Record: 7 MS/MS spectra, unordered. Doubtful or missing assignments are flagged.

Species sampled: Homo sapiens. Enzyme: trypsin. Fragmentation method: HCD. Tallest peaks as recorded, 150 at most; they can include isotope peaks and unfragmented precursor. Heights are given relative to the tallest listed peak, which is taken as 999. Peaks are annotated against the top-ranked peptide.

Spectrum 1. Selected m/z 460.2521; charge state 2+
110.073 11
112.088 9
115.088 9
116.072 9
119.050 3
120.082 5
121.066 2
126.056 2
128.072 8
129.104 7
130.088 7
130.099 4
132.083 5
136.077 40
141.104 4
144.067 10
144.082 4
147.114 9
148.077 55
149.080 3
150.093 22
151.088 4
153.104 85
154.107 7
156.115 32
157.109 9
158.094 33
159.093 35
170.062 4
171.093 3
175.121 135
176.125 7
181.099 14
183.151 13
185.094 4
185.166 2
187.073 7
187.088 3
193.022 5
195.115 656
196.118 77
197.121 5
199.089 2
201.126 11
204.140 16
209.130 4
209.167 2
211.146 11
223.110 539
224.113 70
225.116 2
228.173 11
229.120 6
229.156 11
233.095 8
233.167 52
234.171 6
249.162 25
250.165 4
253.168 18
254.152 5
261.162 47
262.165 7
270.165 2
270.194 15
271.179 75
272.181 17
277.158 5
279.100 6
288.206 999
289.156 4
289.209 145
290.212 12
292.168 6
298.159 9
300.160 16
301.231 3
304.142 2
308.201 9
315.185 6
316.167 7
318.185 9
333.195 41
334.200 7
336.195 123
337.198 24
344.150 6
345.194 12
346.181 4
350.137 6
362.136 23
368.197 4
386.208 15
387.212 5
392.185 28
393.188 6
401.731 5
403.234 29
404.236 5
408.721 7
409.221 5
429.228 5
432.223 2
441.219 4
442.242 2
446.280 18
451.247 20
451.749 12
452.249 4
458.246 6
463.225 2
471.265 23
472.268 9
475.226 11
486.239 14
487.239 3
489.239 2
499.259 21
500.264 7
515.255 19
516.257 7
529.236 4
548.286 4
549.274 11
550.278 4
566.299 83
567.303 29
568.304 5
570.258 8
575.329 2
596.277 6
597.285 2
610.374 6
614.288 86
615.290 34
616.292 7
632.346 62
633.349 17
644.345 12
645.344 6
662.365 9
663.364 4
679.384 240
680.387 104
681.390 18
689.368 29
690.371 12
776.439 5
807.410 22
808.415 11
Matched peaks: {"175.121": "y1 +R", "288.206": "y2 +L", "403.234": "y3 +D", "566.299": "y4 +Y", "679.384": "y5 +L", "776.439": "y6 +P", "144.067": "b1 +[Acetyl]-T", "157.109": "y1-H2O", "158.094": "y1-NH3", "270.194": "y2-H2O", "271.179": "y2-NH3", "386.208": "y3-NH3", "548.286": "y4-H2O", "549.274": "y4-NH3", "223.110": "b2-H2O", "336.195": "b3-H2O", "499.259": "b4-H2O", "614.288": "b5-H2O", "116.072": "a1", "451.247": "precursor-H2O^2+", "183.151": "internal PL-CO", "201.126": "internal DL-CO", "211.146": "internal PL", "229.120": "internal DL", "249.162": "internal LY-CO", "277.158": "internal LY", "279.100": "internal YD", "392.185": "internal LYD", "489.239": "internal PLYD", "112.088": "immonium R-NH3", "136.077": "immonium Y", "176.125": "y1 isotope", "224.113": "b2-H2O isotope", "225.116": "b2-H2O 2nd isotope", "250.165": "internal LY-CO isotope", "272.181": "y2-NH3 isotope", "289.209": "y2 isotope", "290.212": "y2 2nd isotope", "337.198": "b3-H2O isotope", "387.212": "y3-NH3 isotope", "393.188": "internal LYD isotope", "404.236": "y3 isotope", "451.749": "precursor-H2O^2+ isotope", "452.249": "precursor-H2O^2+ 2nd isotope", "500.264": "b4-H2O isotope", "550.278": "y4-NH3 isotope", "567.303": "y4 isotope", "568.304": "y4 2nd isotope", "615.290": "b5-H2O isotope", "616.292": "b5-H2O 2nd isotope", "680.387": "y5 isotope", "681.390": "y5 2nd isotope"}
Call: [Acetyl]-TPLYDLR
How sure: 0.99
Taxon: Homo sapiens

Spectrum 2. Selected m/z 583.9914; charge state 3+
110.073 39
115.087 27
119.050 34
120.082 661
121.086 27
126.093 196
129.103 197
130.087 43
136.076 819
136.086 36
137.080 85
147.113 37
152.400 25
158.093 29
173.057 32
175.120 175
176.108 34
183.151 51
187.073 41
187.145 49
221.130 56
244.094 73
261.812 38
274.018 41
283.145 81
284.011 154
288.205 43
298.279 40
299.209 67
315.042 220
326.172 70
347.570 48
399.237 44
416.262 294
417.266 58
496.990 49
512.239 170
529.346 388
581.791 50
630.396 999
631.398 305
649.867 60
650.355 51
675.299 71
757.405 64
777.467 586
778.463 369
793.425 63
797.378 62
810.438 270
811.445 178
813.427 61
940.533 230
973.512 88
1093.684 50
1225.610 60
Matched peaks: {"175.120": "y1 +R", "288.205": "y2 +I", "416.262": "y3 +Q", "529.346": "y4 +L", "630.396": "y5 +T", "777.467": "y6 +F", "940.533": "y7 +Y", "299.209": "b2 +[Acetyl]-KK", "810.438": "b7", "973.512": "b8 +Y", "158.093": "y1-NH3", "399.237": "y3-NH3", "793.425": "b7-NH3", "173.057": "internal DG", "187.073": "internal GE", "326.172": "internal PLD", "512.239": "internal PLDGE", "675.299": "internal PLDGEY", "120.082": "immonium F", "136.076": "immonium Y", "121.086": "immonium F isotope", "137.080": "immonium Y isotope", "417.266": "y3 isotope", "631.398": "y5 isotope", "778.463": "y6 isotope", "811.445": "b7 isotope"}
Call: [Acetyl]-KKPLDGEYFTLQIR
How sure: 0.90
Also possible: KK[Acetyl]PLDGEYFTLQIR (confidence 0.10)
These differ only in where the modification sits.
Taxon: Homo sapiens

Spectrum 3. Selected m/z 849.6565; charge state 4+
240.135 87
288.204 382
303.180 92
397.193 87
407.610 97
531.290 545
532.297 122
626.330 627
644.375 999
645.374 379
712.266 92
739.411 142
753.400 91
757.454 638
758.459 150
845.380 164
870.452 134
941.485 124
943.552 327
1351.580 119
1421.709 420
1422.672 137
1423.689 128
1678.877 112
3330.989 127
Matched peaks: {"288.204": "y2 +IR", "531.290": "y4 +NE", "644.375": "y5 +L", "757.454": "y6 +L", "943.552": "y7 +W", "1421.709": "y11", "1678.877": "y13 +EK", "845.380": "b8", "532.297": "y4 isotope", "645.374": "y5 isotope", "758.459": "y6 isotope"}
Call: MVSDINNAWGC[Carbamidomethyl]LEQVEKGYEEWLLNEIR
How sure: 0.90
Taxon: Homo sapiens

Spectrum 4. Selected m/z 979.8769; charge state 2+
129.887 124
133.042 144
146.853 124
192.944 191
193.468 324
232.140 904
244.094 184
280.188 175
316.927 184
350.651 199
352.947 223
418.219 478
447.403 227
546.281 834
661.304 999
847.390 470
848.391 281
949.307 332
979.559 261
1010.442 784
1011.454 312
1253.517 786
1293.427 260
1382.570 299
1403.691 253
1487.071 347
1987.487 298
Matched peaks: {"232.140": "y2 +GR", "418.219": "y3 +W", "546.281": "y4 +Q", "661.304": "y5 +D", "847.390": "y6 +W", "1010.442": "y7 +Y", "1253.517": "y9 +NE", "1382.570": "y10 +E", "949.307": "b7", "244.094": "internal EN", "133.042": "immonium C(cam)", "848.391": "y6 isotope"}
Call: [Acetyl]-MDC[Carbamidomethyl]QENEYWDQWGR
How sure: 0.99
Taxon: Homo sapiens

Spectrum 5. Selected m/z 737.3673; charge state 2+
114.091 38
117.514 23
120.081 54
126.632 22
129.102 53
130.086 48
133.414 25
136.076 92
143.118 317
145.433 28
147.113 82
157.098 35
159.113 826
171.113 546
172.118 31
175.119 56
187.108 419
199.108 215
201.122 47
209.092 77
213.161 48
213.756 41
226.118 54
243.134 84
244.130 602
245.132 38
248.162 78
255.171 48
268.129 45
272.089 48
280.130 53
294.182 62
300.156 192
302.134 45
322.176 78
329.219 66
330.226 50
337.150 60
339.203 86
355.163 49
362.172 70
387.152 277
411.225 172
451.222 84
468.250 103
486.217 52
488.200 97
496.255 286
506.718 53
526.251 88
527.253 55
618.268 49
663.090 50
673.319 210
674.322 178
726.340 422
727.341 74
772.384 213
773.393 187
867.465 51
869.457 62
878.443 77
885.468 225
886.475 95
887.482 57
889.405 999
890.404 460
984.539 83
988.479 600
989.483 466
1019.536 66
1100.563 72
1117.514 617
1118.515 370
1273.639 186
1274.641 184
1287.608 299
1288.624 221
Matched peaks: {"175.119": "y1 +R", "496.255": "y4 +SFS", "726.340": "y6 +TQ[Deamidated]", "889.405": "y7 +Y", "988.479": "y8 +V", "1117.514": "y9 +E", "1287.608": "y11 +GL", "187.108": "b2 +SV", "244.130": "b3 +G", "355.163": "y6-NH3^2+", "486.217": "y8-NH3^2+", "226.118": "b3-H2O", "339.203": "b4-H2O", "468.250": "b5-H2O", "159.113": "a2", "129.102": "internal VG-CO", "143.118": "internal GL-CO", "157.098": "internal VG", "171.113": "internal GL", "243.134": "internal LE", "300.156": "internal GLE", "120.081": "immonium F", "136.076": "immonium Y", "172.118": "internal GL isotope", "245.132": "b3 isotope", "727.341": "y6 isotope", "890.404": "y7 isotope", "989.483": "y8 isotope", "1118.515": "y9 isotope"}
Call: SVGLEVYTQ[Deamidated]SFSR
How sure: 0.99
Taxon: Homo sapiens

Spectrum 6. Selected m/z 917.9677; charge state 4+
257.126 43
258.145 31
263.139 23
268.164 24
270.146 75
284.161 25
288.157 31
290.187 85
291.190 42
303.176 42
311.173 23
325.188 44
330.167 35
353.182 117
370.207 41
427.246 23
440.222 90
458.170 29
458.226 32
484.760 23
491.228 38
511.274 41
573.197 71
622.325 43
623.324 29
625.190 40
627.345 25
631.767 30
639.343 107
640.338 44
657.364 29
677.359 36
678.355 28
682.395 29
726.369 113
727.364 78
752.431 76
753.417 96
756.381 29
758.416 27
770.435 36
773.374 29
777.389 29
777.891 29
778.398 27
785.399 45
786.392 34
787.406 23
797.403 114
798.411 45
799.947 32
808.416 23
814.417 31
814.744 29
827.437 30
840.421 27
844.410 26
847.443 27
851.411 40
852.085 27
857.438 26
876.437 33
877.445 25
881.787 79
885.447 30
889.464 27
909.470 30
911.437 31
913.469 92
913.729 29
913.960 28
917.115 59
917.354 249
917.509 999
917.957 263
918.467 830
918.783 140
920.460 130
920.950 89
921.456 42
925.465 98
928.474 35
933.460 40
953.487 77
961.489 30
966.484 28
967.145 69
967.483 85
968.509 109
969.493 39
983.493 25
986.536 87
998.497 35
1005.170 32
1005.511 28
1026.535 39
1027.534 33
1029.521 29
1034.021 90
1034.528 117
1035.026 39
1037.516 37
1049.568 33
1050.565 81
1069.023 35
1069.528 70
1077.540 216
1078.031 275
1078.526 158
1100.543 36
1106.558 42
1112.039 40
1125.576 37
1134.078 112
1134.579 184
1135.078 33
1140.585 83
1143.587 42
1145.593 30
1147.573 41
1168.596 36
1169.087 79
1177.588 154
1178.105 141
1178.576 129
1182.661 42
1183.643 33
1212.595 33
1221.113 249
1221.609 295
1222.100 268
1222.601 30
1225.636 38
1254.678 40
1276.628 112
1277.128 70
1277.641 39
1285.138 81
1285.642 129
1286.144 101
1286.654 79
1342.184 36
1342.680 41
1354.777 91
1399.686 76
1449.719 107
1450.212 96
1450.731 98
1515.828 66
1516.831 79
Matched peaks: {"303.176": "y3 +GAR", "511.274": "y5 +AH", "639.343": "y6 +Q", "726.369": "y7 +S", "797.403": "y8 +A", "925.465": "y9 +Q", "777.389": "y14^2+", "920.460": "y17^2+ +SQA", "1034.021": "y19^2+ +NL", "1077.540": "y20^2+ +S", "1134.078": "y21^2+ +I", "756.381": "y21^3+", "1177.588": "y22^2+ +S", "785.399": "y22^3+", "1221.113": "y23^2+ +S", "814.417": "y23^3+", "1285.138": "y24^2+ +Q", "1449.719": "y27^2+ +TDL", "257.126": "b2 +QQ", "370.207": "b3 +L", "657.364": "b6 +SSL", "770.435": "b7 +I", "986.536": "b9 +TD", "911.437": "y17-H2O^2+", "1069.023": "y20-NH3^2+", "1125.576": "y21-NH3^2+", "1168.596": "y22-H2O^2+", "1169.087": "y22-NH3^2+", "1212.595": "y23-NH3^2+", "1276.628": "y24-NH3^2+", "353.182": "b3-NH3", "440.222": "b4-NH3", "640.338": "b6-NH3", "752.431": "b7-H2O", "753.417": "b7-NH3", "968.509": "b9-H2O", "969.493": "b9-NH3", "1178.105": "b22-NH3^2+", "913.469": "precursor-NH3^4+", "258.145": "internal KE", "270.146": "internal LSS-H2O", "288.157": "internal LSS", "330.167": "internal ITD", "458.226": "internal TDLQ", "777.891": "y14^2+ isotope", "778.398": "y14^2+ 2nd isotope", "798.411": "y8 isotope", "814.744": "y23^3+ isotope", "1034.528": "y19^2+ isotope", "1035.026": "y19^2+ 2nd isotope", "1069.528": "y20-NH3^2+ isotope", "1134.579": "y21^2+ isotope", "1135.078": "y21^2+ 2nd isotope", "1221.609": "y23^2+ isotope", "1222.100": "y23^2+ 2nd isotope", "1222.601": "y23^2+ 3rd isotope", "1277.128": "y24-NH3^2+ isotope", "1277.641": "y24-NH3^2+ 2nd isotope", "1285.642": "y24^2+ isotope", "1286.144": "y24^2+ 2nd isotope", "1286.654": "y24^2+ 3rd isotope", "1450.212": "y27^2+ isotope"}
Call: QQLSSLITDLQSSISNLSQAKEELEQASQAHGAR picked at isotope +1
How sure: 0.90
Taxon: Homo sapiens

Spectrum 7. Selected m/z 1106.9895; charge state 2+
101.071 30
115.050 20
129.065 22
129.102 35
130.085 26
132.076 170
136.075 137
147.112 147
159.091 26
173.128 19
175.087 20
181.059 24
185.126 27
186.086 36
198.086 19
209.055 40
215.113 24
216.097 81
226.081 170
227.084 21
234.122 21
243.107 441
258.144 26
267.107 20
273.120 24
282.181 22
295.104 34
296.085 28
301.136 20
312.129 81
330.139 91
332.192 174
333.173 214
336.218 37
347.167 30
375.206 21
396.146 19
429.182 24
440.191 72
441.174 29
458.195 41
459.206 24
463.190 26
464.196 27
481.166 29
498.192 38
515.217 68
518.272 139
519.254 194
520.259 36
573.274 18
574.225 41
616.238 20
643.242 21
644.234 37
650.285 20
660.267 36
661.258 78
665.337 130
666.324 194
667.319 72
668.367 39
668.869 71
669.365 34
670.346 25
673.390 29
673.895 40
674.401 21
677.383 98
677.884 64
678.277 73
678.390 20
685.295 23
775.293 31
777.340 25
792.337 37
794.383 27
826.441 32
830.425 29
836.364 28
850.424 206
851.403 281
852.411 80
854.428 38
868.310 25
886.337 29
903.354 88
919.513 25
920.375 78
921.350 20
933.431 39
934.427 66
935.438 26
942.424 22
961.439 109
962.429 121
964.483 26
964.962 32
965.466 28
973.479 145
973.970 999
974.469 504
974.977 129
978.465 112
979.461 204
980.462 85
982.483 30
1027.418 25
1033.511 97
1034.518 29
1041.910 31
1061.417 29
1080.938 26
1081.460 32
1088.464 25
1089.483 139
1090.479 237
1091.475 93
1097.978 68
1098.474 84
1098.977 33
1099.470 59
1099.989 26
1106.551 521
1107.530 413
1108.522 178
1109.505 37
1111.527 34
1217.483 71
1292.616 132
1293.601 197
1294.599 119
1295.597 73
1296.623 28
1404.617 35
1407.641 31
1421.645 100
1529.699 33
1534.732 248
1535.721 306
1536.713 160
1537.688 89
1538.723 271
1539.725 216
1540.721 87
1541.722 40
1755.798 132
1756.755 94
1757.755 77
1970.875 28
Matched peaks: {"147.112": "y1 +K", "333.173": "y3 +GQ[Deamidated]", "519.254": "y4 +W", "666.324": "y5 +F", "794.383": "y6 +Q", "851.403": "y7 +G", "979.461": "y8 +Q", "1293.601": "y10 +WQ", "1421.645": "y11 +Q", "1535.721": "y12 +N", "1755.798": "y14 +GY", "942.424": "y15^2+ +Q", "1970.875": "y16 +S", "243.107": "b2 +NQ", "330.139": "b3 +S", "458.195": "b4 +Q", "515.217": "b5 +G", "678.277": "b6 +Y", "792.337": "b7 +N", "920.375": "b8 +Q", "129.102": "y1-H2O", "130.085": "y1-NH3", "258.144": "y2-H2O", "777.340": "y6-NH3", "962.429": "y8-NH3", "1090.479": "y9-NH3", "1404.617": "y11-NH3", "226.081": "b2-NH3", "312.129": "b3-H2O", "440.191": "b4-H2O", "441.174": "b4-NH3", "498.192": "b5-NH3", "660.267": "b6-H2O", "661.258": "b6-NH3", "775.293": "b7-NH3", "903.354": "b8-NH3", "1088.464": "b9-H2O", "1217.483": "b10-NH3", "215.113": "a2", "650.285": "a6", "1097.978": "precursor-H2O^2+", "186.086": "internal QG", "198.086": "internal QS-H2O", "216.097": "internal QS", "273.120": "internal SQG", "463.190": "internal QGYN", "101.071": "immonium Q", "136.075": "immonium Y", "159.091": "immonium W", "227.084": "b2-NH3 isotope", "520.259": "y4 isotope", "852.411": "y7 isotope", "980.462": "y8 isotope", "1091.475": "y9-NH3 isotope", "1098.474": "precursor-H2O^2+ isotope", "1098.977": "precursor-H2O^2+ 2nd isotope", "1099.470": "precursor-H2O^2+ 3rd isotope", "1294.599": "y10 isotope", "1295.597": "y10 2nd isotope", "1536.713": "y12 isotope"}
Call: NQSQGYNQWQQGQFWGQ[Deamidated]K
How sure: 0.55
Also possible: NQSQGYNQWQQGQ[Deamidated]FWGQK (confidence 0.45)
These differ only in where the modification sits.
Taxon: Homo sapiens